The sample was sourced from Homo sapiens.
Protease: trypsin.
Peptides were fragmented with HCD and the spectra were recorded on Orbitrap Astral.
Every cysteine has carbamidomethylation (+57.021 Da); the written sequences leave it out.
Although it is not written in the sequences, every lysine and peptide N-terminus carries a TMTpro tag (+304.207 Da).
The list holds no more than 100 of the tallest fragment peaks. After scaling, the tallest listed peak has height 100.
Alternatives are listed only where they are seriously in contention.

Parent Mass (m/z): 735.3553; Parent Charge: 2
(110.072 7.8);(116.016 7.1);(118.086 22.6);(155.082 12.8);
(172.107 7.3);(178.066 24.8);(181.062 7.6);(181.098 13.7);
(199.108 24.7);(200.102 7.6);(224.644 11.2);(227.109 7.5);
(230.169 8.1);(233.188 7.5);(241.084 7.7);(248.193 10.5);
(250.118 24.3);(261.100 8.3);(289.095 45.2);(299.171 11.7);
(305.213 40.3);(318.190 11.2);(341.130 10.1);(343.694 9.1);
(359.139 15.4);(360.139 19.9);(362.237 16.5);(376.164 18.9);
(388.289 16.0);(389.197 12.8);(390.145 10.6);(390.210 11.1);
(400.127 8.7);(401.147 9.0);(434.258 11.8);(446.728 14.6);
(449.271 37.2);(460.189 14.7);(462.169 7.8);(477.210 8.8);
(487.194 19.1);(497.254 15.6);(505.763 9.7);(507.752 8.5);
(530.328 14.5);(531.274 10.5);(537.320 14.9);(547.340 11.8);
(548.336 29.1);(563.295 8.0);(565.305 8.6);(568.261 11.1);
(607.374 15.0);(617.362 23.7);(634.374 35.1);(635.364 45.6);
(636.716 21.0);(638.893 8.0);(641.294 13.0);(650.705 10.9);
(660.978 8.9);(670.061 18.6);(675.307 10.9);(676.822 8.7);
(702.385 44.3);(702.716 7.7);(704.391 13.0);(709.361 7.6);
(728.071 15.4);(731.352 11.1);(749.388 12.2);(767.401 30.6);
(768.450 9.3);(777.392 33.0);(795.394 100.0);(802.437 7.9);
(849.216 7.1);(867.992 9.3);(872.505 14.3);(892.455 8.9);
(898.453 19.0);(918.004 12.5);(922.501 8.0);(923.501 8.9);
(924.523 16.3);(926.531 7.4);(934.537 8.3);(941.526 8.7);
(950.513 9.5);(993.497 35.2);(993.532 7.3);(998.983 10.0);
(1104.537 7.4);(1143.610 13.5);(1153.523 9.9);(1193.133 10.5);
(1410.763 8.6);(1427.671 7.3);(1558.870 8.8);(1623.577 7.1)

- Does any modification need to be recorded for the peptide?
  No.

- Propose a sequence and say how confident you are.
  GSVSCPTCQAV
Match confidence: firm, 99%

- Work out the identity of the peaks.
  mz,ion
795.394,b5
635.364,b4
305.213,tag ion
449.271,b2
993.497,b7
777.392,b5-H2O
767.401,a5
548.336,b3
617.362,b4-H2O
118.086,y1
487.194,int(PTCQ)
362.237,b1
359.139,int(CPT)
607.374,a4
460.189,y4-NH3
530.328,b3-H2O
299.171,y3-H2O
675.307,y6
390.145,int(TCQ)
1153.523,b8
892.455,b6
477.210,y4